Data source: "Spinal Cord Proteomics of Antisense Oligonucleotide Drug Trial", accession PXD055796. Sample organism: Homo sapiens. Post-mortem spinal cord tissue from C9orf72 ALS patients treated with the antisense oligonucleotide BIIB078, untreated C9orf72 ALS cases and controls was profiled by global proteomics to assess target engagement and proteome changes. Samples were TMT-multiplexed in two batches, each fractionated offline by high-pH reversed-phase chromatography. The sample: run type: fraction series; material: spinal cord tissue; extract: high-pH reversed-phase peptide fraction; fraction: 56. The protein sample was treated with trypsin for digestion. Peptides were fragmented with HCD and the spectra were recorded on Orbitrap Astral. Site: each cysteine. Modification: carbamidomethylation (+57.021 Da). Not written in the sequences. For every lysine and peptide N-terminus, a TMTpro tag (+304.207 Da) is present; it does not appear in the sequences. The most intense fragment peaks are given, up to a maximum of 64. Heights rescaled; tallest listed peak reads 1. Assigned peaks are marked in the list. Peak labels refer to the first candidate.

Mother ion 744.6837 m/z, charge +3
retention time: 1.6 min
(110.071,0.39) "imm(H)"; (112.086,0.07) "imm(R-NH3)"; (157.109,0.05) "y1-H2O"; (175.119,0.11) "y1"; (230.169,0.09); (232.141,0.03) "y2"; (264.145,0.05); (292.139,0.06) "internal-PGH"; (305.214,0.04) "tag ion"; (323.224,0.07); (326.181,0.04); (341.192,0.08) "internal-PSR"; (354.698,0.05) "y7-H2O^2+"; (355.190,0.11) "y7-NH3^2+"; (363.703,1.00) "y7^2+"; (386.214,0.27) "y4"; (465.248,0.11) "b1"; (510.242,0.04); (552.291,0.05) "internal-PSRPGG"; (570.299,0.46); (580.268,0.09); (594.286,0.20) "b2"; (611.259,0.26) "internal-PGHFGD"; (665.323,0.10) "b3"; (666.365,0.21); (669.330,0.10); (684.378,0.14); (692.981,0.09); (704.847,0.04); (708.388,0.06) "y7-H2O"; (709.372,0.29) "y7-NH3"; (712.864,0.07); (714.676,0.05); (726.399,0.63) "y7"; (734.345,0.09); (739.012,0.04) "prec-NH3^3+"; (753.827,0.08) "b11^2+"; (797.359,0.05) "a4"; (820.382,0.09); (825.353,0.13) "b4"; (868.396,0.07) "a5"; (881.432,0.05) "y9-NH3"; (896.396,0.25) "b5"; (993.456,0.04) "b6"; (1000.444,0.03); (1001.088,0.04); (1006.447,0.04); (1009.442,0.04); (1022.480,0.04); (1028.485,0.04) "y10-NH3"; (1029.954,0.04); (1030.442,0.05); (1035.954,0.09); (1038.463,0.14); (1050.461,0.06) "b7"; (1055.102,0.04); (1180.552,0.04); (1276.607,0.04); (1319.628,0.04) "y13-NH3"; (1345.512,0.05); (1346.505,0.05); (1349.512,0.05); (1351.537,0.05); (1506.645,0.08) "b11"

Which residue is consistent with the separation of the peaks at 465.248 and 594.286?
The step is 129.038; glutamate (E) has residue mass 129.043 and matches it.

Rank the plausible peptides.
CEACAPGHFGDPSRPGGR
Estimated confidence: almost certain

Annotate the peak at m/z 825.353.
The ion observed at m/z 825.353 is b4. It represents the first 4 residues (CEAC), charge 1+.

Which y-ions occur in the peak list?
y1, y2, y4 and y7.